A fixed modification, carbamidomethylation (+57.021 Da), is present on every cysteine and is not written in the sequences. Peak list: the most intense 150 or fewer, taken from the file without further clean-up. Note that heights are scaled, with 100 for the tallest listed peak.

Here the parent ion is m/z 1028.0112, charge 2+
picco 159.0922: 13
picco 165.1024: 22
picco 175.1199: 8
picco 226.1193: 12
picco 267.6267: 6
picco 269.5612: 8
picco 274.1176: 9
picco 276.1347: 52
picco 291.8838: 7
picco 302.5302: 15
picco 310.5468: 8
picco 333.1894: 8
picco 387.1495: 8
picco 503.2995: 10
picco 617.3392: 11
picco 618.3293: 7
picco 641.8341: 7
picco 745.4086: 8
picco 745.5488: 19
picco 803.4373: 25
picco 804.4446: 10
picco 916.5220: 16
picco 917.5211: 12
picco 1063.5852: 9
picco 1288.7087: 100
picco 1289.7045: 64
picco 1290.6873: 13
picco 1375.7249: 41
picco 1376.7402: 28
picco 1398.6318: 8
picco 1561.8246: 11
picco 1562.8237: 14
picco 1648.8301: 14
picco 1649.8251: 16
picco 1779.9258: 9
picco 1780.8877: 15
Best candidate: FQMSWSPQFLSVNGLASR (99%)
Monoisotopic mass: 2054.0044 Da | Matched intensity: 71% | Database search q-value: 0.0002 | Neutral mass: 2054.008 Da
Fragment annotation:
  159.0922 Imm-W
  175.1199 y1
  226.1193 int(PQ)
  274.1176 int(SW)
  276.1347 b2
  333.1894 y3
  503.2995 y5
  617.3392 y6
  803.4373 y8
  804.4446 y8 isotope
  916.5220 y9
  917.5211 y9 isotope
  1063.5852 y10
  1288.7087 y12
  1289.7045 y12 isotope
  1375.7249 y13
  1561.8246 y14
  1562.8237 y14 isotope
  1648.8301 y15
  1649.8251 y15 isotope

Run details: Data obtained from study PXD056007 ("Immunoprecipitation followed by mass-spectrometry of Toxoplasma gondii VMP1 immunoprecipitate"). The origin of the sample is Toxoplasma gondii RH. Sample details: strain: RH TIR1; material: tachyzoites grown in human foreskin fibroblasts; genotype: VMP1 auxin-inducible degron, HA-tagged; treatment: no auxin (IAA); time: 48 h post-infection; extract: anti-HA immunoprecipitate. Peptides were generated by digestion with trypsin. Spectra were acquired by HCD fragmentation; the instrument was Q Exactive HF.